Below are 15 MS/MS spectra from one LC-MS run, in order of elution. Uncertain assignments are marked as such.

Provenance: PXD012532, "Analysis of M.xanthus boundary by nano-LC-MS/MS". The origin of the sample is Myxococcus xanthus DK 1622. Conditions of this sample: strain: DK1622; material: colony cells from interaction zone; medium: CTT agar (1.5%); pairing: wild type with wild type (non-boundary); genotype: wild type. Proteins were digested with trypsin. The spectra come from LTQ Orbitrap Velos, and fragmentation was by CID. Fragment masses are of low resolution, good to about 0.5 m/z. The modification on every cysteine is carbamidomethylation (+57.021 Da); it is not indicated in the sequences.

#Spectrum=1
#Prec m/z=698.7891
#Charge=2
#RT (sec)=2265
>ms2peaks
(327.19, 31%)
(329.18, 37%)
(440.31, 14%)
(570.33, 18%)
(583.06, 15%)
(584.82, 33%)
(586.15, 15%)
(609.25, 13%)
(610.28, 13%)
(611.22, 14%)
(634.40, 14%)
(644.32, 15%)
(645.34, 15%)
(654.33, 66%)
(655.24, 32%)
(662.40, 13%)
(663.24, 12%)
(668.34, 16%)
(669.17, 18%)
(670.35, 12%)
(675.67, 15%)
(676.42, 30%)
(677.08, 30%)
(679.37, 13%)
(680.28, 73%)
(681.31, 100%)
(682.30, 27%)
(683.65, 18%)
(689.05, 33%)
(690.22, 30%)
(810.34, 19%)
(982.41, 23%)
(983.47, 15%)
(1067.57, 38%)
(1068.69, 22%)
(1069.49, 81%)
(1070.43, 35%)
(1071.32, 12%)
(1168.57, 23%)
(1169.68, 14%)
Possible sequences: {"NLVSGDGCNGSCR isolated at M+1": "60%"}
Matched peaks:
810.34 y7
982.41 y9
1069.49 y10
1168.57 y11
584.82 y11^2
327.19 b3
586.15 b6
689.05 prec-H2O^2
983.47 y9 13C
1070.43 y10 13C
1169.68 y11 13C

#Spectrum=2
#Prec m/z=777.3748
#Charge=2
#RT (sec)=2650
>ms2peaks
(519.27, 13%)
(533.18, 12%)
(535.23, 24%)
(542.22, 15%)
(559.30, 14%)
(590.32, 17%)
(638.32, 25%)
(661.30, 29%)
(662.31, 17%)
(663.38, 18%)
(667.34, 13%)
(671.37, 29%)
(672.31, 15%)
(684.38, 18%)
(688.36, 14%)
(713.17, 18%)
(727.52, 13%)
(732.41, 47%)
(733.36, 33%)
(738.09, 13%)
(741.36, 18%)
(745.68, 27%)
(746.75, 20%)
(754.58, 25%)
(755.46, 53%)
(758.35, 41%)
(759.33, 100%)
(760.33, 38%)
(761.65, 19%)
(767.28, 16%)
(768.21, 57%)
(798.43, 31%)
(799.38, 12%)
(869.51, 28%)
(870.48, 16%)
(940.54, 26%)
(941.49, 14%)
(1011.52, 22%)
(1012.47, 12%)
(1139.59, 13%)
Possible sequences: {"ANVEGAAAAHAASEAGR isolated at M+1": "98%"}
Matched peaks:
519.27 y5
590.32 y6
661.30 y7
798.43 y8
869.51 y9
940.54 y10
1011.52 y11
1139.59 y13
741.36 y16^2
542.22 b6
684.38 b8
755.46 b9
667.34 b8-NH3
768.21 prec-H2O^2
799.38 y8 13C
870.48 y9 13C
941.49 y10 13C
1012.47 y11 13C

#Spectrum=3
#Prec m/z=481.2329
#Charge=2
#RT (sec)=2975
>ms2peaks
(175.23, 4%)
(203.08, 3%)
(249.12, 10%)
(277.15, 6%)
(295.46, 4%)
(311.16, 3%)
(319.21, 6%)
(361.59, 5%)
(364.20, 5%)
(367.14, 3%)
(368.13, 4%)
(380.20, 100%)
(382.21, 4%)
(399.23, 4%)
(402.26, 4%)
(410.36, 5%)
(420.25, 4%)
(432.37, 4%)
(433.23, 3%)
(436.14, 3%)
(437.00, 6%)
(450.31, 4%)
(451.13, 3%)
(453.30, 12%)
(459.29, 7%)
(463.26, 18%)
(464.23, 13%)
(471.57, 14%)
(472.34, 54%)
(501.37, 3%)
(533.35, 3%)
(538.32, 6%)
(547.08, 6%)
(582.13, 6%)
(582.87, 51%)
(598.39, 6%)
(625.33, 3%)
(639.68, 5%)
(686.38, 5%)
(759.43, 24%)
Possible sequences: {"MAPELMNR": "90%"}
Matched peaks:
420.25 y3
533.35 y4
759.43 y6
380.20 y6^2
203.08 b2
402.26 y3-H2O
472.34 prec-H2O^2

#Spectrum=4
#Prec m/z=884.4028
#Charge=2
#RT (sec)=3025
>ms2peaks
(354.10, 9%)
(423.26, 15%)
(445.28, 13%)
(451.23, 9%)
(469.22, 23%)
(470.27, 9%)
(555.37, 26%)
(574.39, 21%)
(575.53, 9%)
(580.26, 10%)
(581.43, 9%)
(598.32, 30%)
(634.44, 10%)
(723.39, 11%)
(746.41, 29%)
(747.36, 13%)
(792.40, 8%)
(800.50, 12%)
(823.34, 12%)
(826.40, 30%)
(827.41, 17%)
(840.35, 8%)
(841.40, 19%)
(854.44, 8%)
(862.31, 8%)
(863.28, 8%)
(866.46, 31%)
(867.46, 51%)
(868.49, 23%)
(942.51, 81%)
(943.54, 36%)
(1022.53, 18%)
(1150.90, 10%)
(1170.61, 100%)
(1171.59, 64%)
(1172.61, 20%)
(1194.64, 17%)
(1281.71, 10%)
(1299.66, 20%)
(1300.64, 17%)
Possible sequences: {"PAAGGDEPMPVGDEGGGVR": "99%"}
Matched peaks:
445.28 y5
574.39 y6
746.41 y8
423.26 y9^2
942.51 y10
1170.61 y12
1299.66 y13
800.50 y17^2
354.10 b5
469.22 b6
598.32 b7
826.40 b9
1022.53 b11
1194.64 b13
1281.71 y13-H2O
451.23 b6-H2O
580.26 b7-H2O
470.27 b6 13C
575.53 y6 13C
747.36 y8 13C
943.54 y10 13C
1171.59 y12 13C
1300.64 y13 13C

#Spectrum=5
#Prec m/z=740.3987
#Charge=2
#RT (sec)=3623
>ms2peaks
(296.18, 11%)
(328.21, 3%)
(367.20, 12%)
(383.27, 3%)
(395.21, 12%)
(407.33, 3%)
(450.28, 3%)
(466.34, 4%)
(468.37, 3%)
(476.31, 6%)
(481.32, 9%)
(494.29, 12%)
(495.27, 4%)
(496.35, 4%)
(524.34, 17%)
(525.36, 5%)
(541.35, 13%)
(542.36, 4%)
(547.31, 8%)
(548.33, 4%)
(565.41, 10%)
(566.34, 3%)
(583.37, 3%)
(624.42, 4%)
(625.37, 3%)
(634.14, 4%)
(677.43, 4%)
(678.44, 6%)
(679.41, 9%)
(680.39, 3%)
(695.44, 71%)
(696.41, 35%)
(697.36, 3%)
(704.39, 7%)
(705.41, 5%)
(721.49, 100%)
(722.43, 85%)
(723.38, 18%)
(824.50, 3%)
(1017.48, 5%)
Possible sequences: {"LVDGGGGVAGELGHIK isolated at M+1": "30%", "ALPDVRFFADTAR isolated at M+1": "5%"}
The evidence is split between these peptides.
Matched peaks, assuming the first:
824.50 y8
328.21 b3
678.44 y6-H2O
679.41 y6-NH3
367.20 b4-H2O
481.32 b6-H2O
680.39 y6-NH3 13C

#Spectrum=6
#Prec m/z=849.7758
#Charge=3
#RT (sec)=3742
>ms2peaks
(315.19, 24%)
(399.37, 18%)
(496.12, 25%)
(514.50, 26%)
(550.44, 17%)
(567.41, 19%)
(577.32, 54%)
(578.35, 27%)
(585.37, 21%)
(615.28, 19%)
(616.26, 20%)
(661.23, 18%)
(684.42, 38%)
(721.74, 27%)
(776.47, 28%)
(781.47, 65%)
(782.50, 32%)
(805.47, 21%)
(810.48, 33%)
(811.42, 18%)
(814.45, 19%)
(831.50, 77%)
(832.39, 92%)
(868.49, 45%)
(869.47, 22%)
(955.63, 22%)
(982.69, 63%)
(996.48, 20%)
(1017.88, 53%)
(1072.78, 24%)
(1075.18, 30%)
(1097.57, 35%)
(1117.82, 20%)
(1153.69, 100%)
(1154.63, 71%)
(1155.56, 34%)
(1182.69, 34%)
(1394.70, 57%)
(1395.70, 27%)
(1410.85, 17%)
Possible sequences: {"PSTLDAPWKPETAPTSSPVQAAPAK": "90%"}
Matched peaks:
315.19 y3
585.37 y6
684.42 y7
781.47 y8
868.49 y9
955.63 y10
1153.69 y12
577.32 y12^2
776.47 y16^2
1017.88 y20^2
1075.18 y21^2
399.37 b4
996.48 b9
1394.70 b13
1072.78 b21-H2O^2
567.41 y6-H2O or b6-H2O
831.50 b16-H2O^2 or y17-H2O^2
782.50 y8 13C
869.47 y9 13C
1154.63 y12 13C
1395.70 b13 13C

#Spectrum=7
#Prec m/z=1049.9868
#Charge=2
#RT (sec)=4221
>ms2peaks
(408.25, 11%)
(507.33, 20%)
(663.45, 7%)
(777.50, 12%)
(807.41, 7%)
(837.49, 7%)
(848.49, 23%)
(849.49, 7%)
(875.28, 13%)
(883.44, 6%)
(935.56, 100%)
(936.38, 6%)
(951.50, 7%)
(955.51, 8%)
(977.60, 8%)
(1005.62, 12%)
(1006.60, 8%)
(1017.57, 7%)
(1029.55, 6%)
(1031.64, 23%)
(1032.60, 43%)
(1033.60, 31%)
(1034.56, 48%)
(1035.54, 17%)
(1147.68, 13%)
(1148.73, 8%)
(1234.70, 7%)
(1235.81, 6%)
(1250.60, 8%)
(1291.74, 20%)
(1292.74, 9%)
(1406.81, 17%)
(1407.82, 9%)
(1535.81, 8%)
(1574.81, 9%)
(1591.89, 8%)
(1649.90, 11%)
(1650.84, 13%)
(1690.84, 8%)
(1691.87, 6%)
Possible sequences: {"YWVNEDGSLGEANGVVCTK isolated at M+1": "99%"}
Matched peaks:
408.25 y3
507.33 y4
663.45 y6
777.50 y7
848.49 y8
977.60 y9
1034.56 y10
1147.68 y11
1234.70 y12
1291.74 y13
1406.81 y14
1535.81 y15
1649.90 y16
875.28 y17^2
807.41 b6
951.50 b8
1250.60 b11
1591.89 b15
1690.84 b16
1017.57 y10-NH3
1574.81 b15-NH3
849.49 y8 13C
1035.54 y10 13C
1148.73 y11 13C
1235.81 y12 13C
1292.74 y13 13C
1407.82 y14 13C
1650.84 y16 13C
1691.87 b16 13C

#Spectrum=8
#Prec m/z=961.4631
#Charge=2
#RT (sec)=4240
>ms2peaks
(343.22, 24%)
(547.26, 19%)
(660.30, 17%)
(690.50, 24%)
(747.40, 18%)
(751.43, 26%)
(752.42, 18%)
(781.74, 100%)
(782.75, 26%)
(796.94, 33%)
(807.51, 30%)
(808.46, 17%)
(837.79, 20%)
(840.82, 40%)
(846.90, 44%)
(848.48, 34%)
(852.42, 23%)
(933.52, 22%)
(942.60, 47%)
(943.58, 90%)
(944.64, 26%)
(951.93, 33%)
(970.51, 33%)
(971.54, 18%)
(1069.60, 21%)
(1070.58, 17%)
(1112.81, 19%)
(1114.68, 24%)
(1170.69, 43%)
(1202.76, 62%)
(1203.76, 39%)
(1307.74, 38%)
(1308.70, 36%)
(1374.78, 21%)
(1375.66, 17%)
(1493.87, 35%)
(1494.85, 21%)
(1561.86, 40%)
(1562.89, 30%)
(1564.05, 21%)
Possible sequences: {"GGDVVGEHTVYFLGEGER isolated at M+1": "99%"}
Matched peaks:
547.26 y5
660.30 y6
807.51 y7
970.51 y8
1069.60 y9
1170.69 y10
1307.74 y11
1493.87 y13
747.40 y13^2
796.94 y14^2
846.90 y15^2
751.43 b8
852.42 b9
1114.68 b11
1374.78 b13
343.22 y3-H2O
933.52 b10-H2O
951.93 prec-H2O^2
808.46 y7 13C
971.54 y8 13C
1070.58 y9 13C
1308.70 y11 13C
1375.66 b13 13C
1494.85 y13 13C

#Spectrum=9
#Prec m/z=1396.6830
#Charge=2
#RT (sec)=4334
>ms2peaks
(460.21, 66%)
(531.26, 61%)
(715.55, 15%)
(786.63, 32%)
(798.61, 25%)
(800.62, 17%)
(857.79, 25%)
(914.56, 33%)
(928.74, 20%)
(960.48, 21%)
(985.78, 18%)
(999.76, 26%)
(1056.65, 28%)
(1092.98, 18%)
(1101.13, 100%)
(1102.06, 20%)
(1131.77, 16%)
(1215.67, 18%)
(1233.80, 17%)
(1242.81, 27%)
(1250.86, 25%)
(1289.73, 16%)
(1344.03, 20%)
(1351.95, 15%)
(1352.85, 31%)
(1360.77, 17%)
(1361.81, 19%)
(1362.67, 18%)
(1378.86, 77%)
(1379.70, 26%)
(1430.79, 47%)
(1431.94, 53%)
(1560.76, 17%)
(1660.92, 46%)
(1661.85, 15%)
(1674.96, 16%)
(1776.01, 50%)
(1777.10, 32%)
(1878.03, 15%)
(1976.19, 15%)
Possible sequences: {"AYAVADPQSLDTESTGEAAQAALAPTSR isolated at M+1": "99%"}
Matched peaks:
460.21 y4
531.26 y5
715.55 y7
786.63 y8
914.56 y9
985.78 y10
1056.65 y11
1242.81 y13
1344.03 y14
1430.79 y15
1660.92 y17
1776.01 y18
1976.19 y20
1101.13 y22^2
1360.77 y27^2
1131.77 b11
1361.81 b13
1878.03 b19
1351.95 y27-H2O^2
798.61 b8-H2O
999.76 b10-NH3
1215.67 b12-NH3
1362.67 b13 13C
1661.85 y17 13C
1777.10 y18 13C

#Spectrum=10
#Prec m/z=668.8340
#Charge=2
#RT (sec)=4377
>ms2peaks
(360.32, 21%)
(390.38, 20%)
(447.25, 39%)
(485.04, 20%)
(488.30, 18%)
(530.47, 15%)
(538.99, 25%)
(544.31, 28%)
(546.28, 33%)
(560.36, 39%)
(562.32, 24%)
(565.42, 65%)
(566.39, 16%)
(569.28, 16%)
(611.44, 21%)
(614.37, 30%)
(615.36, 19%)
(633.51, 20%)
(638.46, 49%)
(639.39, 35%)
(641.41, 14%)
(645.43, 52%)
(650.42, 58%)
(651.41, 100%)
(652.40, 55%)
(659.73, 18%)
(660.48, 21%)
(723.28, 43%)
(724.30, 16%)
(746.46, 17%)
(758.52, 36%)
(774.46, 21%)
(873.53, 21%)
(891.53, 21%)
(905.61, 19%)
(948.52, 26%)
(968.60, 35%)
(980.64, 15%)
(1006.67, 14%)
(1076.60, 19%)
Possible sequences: {"FLQDSWSIANR": "60%"}
Matched peaks:
360.32 y3
560.36 y5
746.46 y6
948.52 y8
1076.60 y9
538.99 y9^2
659.73 prec-H2O^2

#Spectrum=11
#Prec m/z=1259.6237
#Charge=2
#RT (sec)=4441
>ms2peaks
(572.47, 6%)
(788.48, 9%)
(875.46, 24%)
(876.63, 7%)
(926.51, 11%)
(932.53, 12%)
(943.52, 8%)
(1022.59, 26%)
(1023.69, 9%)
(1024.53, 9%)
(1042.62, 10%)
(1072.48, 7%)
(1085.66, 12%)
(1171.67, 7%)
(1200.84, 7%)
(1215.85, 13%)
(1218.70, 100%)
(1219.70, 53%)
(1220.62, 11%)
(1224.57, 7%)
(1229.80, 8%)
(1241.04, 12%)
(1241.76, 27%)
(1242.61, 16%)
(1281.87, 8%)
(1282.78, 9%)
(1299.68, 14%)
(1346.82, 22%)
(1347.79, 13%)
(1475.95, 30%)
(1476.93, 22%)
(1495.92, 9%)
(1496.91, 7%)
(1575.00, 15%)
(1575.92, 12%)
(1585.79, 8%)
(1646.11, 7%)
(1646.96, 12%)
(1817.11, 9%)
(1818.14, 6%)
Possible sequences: {"VQTVDASGNAVEQPVFSSEGVGALR isolated at M+1": "85%"}
Matched peaks:
572.47 y6
788.48 y8
875.46 y9
1022.59 y10
1218.70 y12
1346.82 y13
1475.95 y14
1575.00 y15
1646.11 y16
1817.11 y18
943.52 b10
1042.62 b11
1171.67 b12
1299.68 b13
1495.92 b15
926.51 b10-NH3
1282.78 b13-NH3
876.63 y9 13C
1023.69 y10 13C
1219.70 y12 13C
1347.79 y13 13C
1476.93 y14 13C
1496.91 b15 13C
1575.92 y15 13C
1818.14 y18 13C

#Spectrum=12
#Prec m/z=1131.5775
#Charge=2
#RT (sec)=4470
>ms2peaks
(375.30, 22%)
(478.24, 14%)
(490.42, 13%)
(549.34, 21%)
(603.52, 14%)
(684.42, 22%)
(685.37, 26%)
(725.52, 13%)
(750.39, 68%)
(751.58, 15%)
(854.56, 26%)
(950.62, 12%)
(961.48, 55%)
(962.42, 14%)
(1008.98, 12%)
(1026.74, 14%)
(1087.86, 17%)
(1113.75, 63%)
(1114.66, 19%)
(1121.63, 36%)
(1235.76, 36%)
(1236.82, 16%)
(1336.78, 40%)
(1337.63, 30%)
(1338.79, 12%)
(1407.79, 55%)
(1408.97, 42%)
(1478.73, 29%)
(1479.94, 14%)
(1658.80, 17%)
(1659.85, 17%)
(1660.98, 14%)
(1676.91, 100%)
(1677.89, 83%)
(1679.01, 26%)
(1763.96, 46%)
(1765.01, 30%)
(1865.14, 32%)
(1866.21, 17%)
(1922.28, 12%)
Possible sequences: {"LPSVTSPTAATNGNTVFLDAER isolated at M+1": "98%"}
Matched peaks:
375.30 y3
490.42 y4
603.52 y5
750.39 y6
950.62 y8
1121.63 y10
1235.76 y11
1336.78 y12
1407.79 y13
1478.73 y14
1676.91 y16
1763.96 y17
1865.14 y18
854.56 b9
1658.80 b17
751.58 y6 13C
1236.82 y11 13C
1337.63 y12 13C
1408.97 y13 13C
1677.89 y16 13C
1765.01 y17 13C
1866.21 y18 13C

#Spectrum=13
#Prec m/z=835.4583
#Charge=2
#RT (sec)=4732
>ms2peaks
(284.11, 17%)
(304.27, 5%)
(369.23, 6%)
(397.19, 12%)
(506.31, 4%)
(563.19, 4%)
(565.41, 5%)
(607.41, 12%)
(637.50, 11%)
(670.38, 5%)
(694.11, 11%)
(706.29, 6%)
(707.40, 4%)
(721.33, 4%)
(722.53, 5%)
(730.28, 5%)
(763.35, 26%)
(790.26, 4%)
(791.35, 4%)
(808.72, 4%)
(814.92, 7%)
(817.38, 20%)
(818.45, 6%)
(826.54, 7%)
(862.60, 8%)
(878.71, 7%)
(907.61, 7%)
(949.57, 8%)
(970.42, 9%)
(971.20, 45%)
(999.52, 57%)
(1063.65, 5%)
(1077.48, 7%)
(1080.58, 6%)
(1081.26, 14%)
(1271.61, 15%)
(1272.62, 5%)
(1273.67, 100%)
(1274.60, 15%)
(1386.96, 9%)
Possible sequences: {"AVLLPVQSVGVMGDER": "99%"}
Matched peaks:
304.27 y2
607.41 y5
706.29 y6
763.35 y7
862.60 y8
949.57 y9
1077.48 y10
1273.67 y12
637.50 y12^2
1386.96 y13
694.11 y13^2
284.11 b3
397.19 b4
721.33 b7
808.72 b8
907.61 b9
1063.65 b11
369.23 a4
565.41 a6
826.54 prec-H2O^2
707.40 y6 13C
1274.60 y12 13C

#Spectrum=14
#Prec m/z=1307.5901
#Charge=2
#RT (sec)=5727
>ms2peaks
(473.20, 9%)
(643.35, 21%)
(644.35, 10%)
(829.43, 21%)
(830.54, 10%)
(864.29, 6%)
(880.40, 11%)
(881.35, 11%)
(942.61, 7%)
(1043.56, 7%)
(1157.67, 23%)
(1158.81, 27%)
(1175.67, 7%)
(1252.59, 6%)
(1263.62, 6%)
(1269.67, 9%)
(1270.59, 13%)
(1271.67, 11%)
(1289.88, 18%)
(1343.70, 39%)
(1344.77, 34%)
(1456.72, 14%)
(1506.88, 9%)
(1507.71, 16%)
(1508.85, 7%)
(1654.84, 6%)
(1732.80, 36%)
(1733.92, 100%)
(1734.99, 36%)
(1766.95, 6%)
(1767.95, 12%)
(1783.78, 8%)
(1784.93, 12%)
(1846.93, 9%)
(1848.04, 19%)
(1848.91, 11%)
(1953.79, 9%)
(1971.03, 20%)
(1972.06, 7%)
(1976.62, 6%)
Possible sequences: {"IDFTCEN[+0.9840]PEYWNTLWAVDPNK isolated at M+1": "90%"}
Matched peaks:
473.20 y4
643.35 y6
829.43 y7
942.61 y8
1043.56 y9
1157.67 y10
1343.70 y11
1506.88 y12
1732.80 y14
1848.04 y15
1270.59 b10
1456.72 b11
1784.93 b14
1971.03 b15
864.29 b7-NH3
1252.59 b10-H2O
1654.84 b13-NH3
1766.95 b14-H2O
1767.95 b14-NH3
1953.79 b15-NH3
644.35 y6 13C
830.54 y7 13C
1271.67 b10 13C
1344.77 y11 13C
1848.91 y15 13C
1972.06 b15 13C

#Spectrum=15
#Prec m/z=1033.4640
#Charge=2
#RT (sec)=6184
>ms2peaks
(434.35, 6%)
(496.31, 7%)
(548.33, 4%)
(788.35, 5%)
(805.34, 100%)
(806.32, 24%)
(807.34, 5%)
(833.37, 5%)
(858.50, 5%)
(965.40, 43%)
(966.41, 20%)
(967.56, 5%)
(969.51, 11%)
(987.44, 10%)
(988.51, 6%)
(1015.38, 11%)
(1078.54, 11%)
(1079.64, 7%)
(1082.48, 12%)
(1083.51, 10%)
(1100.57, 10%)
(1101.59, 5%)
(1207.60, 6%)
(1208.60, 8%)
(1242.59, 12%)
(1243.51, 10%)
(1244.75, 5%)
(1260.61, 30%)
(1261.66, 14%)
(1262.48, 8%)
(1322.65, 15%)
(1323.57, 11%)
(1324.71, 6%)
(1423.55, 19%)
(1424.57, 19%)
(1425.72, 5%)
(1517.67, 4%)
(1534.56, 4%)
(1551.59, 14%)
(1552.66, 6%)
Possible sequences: {"TLDALQTDELCPCNWTK isolated at M+1": "80%", "TLDALQTDELCPCN[+0.9840]WTK": "5%"}
Matched peaks, assuming the first:
434.35 y3
548.33 y4
805.34 y6
965.40 y7
1078.54 y8
1207.60 y9
1322.65 y10
1423.55 y11
1551.59 y12
833.37 y13^2
858.50 b8
987.44 b9
1100.57 b10
1260.61 b11
1517.67 b13
788.35 y6-NH3
1534.56 y12-NH3
496.31 b5-H2O
969.51 b9-H2O
1082.48 b10-H2O
1242.59 b11-H2O
806.32 y6 13C
966.41 y7 13C
988.51 b9 13C
1079.64 y8 13C
1101.59 b10 13C
1243.51 b11-H2O 13C
1261.66 b11 13C
1323.57 y10 13C
1424.57 y11 13C
1552.66 y12 13C